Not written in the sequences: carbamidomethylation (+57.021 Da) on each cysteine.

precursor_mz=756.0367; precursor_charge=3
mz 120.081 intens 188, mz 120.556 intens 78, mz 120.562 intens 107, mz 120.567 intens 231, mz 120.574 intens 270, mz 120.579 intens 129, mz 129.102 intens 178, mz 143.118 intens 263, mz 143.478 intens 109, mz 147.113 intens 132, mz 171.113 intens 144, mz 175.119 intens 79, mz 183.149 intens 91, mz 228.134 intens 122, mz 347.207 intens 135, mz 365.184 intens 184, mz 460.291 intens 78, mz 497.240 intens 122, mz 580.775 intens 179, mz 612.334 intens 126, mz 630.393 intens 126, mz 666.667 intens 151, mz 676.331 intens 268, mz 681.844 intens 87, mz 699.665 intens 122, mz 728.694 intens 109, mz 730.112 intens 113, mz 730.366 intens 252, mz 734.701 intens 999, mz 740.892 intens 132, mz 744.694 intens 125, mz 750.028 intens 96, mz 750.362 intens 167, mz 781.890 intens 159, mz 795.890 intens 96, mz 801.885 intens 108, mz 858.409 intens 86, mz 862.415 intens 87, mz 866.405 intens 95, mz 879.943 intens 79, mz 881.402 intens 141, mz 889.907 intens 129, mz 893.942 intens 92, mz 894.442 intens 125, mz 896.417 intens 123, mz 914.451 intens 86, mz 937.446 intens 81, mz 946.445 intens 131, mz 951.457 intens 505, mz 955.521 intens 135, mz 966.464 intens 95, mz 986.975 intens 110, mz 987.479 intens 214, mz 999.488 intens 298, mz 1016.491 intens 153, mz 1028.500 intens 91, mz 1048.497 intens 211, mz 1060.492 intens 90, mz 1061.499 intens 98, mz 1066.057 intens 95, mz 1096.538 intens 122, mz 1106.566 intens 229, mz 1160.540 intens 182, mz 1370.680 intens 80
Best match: GLGFLQEIPIPSNWPVDAM(+15.99)K with a potassium ion in place of a proton (+37.956 Da); the site is not settled
Match confidence: 0.90
Precursor neutral mass: 2265.088 Da
Peaks accounted for: 120.081 [Imm-F], 129.102 [y1-H2O], 143.118 [a2], 147.113 [y1], 171.113 [b2], 228.134 [b3], 365.184 [y3], 580.775 [y10(2+)], 612.334 [y6-CH4SO], 676.331 [y6], 734.701 [prec-CH4SO(3+)], 750.028 [prec-H2O(3+)], 750.362 [prec-NH3(3+)], 862.415 [y7], 881.402 [y15-NH3(2+)], 889.907 [y15(2+)], 896.417 [b8], 914.451 [y16-CH4SO(2+)], 937.446 [y16-H2O(2+)], 946.445 [y16(2+)], 999.488 [y9-CH4SO], 1048.497 [y18(2+)], 1096.538 [y19-NH3(2+)], 1106.566 [b10], 1160.540 [y10], 1370.680 [y12]

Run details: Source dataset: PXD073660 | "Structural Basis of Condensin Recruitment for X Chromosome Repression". The sample material stems from Caenorhabditis elegans. Conditions of this sample: treatment: BS3 cross-linking; dose: 0.5 mM BS3; extract: in-gel trypsin digest of cross-linked bands. Proteins were digested with trypsin. Data were collected on Orbitrap Ascend.